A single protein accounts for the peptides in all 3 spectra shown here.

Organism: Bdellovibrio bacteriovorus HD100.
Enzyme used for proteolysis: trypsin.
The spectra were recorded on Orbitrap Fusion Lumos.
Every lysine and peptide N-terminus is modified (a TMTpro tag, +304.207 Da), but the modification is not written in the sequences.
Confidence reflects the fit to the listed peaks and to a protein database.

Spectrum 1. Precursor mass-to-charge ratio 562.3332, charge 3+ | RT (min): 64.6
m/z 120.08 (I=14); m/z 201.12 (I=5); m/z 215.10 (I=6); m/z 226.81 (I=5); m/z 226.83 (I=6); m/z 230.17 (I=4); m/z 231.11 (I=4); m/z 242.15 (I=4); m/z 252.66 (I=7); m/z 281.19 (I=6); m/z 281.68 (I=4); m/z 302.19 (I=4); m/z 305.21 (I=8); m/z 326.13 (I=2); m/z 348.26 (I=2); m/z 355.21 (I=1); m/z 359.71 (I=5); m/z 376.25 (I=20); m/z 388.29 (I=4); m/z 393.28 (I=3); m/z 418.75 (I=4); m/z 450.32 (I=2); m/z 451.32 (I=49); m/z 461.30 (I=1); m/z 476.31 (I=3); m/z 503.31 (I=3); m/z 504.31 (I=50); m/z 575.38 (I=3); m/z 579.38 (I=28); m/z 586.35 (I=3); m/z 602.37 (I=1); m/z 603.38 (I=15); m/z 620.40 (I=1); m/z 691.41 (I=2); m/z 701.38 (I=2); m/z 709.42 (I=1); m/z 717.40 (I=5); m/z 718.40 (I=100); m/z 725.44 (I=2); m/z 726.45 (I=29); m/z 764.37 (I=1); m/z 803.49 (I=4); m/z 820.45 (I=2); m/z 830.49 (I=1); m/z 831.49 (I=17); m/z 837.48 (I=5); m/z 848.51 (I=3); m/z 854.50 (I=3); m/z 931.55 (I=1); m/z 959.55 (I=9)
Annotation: 451.32 is y1 +K, 579.38 is y2 +Q, 726.45 is y3 +F, 854.50 is y4 +Q, 376.25 is b1 +A, 504.31 is b2 +Q, 603.38 is b3 +V, 718.40 is b4 +D, 831.49 is b5 +L, 959.55 is b6 +Q, 281.68 is y2-NH3++, 709.42 is y3-NH3, 355.21 is y3-NH3++, 837.48 is y4-NH3, 586.35 is b3-NH3, 701.38 is b4-NH3, 348.26 is a1, 476.31 is a2, 575.38 is a3, 803.49 is a5, 931.55 is a6, 215.10 is int VD, 242.15 is int LQ, 120.08 is imm F, 305.21 is intact tag
Candidate: AQVDLQFQK
Probability: 99%

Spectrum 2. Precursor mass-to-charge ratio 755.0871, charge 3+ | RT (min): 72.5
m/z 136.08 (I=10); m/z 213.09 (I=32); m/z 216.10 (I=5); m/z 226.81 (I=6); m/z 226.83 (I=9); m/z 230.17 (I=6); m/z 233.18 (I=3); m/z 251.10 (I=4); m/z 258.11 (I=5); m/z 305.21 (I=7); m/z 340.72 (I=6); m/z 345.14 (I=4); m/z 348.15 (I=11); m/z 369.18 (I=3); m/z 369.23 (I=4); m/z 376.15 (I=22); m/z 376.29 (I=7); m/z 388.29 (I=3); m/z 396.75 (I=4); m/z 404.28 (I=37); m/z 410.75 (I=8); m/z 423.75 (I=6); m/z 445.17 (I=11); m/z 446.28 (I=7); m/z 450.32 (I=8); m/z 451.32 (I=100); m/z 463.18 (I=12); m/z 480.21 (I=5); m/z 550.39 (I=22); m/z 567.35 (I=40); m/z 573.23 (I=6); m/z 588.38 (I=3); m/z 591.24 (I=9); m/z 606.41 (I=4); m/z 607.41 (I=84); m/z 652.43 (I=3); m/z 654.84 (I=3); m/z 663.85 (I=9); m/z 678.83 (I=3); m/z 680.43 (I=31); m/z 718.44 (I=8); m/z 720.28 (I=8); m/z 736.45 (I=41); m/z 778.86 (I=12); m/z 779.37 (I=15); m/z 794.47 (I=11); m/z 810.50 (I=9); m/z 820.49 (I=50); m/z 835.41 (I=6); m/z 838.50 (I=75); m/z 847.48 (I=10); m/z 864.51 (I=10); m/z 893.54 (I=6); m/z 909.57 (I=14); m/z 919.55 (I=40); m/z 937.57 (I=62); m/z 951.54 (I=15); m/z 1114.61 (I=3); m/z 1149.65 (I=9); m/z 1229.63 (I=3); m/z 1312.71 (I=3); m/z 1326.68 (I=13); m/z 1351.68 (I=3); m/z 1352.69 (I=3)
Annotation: 451.32 is y1 +K, 550.39 is y2 +V, 607.41 is y3 +G, 736.45 is y4 +E, 864.51 is y5 +Q, 951.54 is y6 +S, 1114.61 is y7 +Y, 1229.63 is y8 +D, 1326.68 is y9 +P, 663.85 is y9++, 404.28 is b1 +V, 567.35 is b2 +Y, 680.43 is b3 +L, 838.50 is b5 +GT, 937.57 is b6 +V, 1149.65 is b8 +PD, 1312.71 is b9 +Y, 718.44 is y4-H2O, 847.48 is y5-NH3, 423.75 is y5-H2O++, 654.84 is y9-H2O++, 820.49 is b5-H2O, 919.55 is b6-H2O, 376.29 is a1, 652.43 is a3, 810.50 is a5, 909.57 is a6, 213.09 is int PD, 216.10 is int SQ, 251.10 is int YS, 258.11 is int QE, 345.14 is int SQE, 376.15 is int PDY, 463.18 is int PDYS, 591.24 is int PDYSQ, 720.28 is int PDYSQE, 136.08 is imm Y, 305.21 is intact tag
Candidate: VYLGTVPDYSQEGVK
Probability: 99%

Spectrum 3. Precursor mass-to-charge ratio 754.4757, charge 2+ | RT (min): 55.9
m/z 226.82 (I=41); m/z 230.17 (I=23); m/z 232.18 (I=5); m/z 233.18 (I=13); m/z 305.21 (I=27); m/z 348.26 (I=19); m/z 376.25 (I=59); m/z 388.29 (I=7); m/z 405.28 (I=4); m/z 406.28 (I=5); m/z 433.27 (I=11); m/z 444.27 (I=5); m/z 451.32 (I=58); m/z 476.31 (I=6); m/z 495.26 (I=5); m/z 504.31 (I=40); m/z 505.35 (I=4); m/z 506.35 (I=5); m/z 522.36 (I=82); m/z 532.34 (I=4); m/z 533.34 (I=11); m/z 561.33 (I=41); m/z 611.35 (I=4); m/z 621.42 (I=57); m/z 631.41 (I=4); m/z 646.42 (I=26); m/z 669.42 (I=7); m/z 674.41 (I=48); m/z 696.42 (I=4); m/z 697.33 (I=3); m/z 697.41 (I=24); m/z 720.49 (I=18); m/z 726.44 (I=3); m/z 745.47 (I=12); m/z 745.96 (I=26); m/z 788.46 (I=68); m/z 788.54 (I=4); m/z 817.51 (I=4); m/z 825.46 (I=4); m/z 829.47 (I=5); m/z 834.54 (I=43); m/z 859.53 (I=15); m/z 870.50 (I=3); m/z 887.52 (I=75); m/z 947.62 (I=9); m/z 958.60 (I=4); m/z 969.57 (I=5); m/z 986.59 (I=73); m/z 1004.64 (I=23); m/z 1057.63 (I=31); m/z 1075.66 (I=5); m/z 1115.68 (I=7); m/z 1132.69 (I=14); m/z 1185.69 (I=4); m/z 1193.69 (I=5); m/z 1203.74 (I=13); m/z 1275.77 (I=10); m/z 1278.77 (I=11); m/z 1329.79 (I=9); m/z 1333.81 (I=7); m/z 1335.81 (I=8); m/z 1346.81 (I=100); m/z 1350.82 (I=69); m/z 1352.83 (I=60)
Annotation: 451.32 is y1 +K, 522.36 is y2 +A, 621.42 is y3 +V, 720.49 is y4 +V, 834.54 is y5 +N, 947.62 is y6 +I, 1004.64 is y7 +G, 1132.69 is y8 +Q, 376.25 is b1 +A, 504.31 is b2 +Q, 561.33 is b3 +G, 674.41 is b4 +I, 788.46 is b5 +N, 887.52 is b6 +V, 986.59 is b7 +V, 1057.63 is b8 +A, 817.51 is y5-NH3, 1115.68 is y8-NH3, 870.50 is b6-NH3, 969.57 is b7-NH3, 348.26 is a1, 476.31 is a2, 646.42 is a4, 859.53 is a6, 958.60 is a7, 745.47 is precursor-H2O++, 745.96 is precursor-NH3++, 305.21 is intact tag
Candidate: AQGINVVAK
Probability: 99%

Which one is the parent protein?
Component of the Tol biopolymer transport system (Bd2053, Q6MLF8).

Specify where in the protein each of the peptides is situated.
AQVDLQFQK (640-648), AQGINVVAK (649-657), VYLGTVPDYSQEGVK (888-902).

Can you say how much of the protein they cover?
3% coverage, from 33 of 974 residues.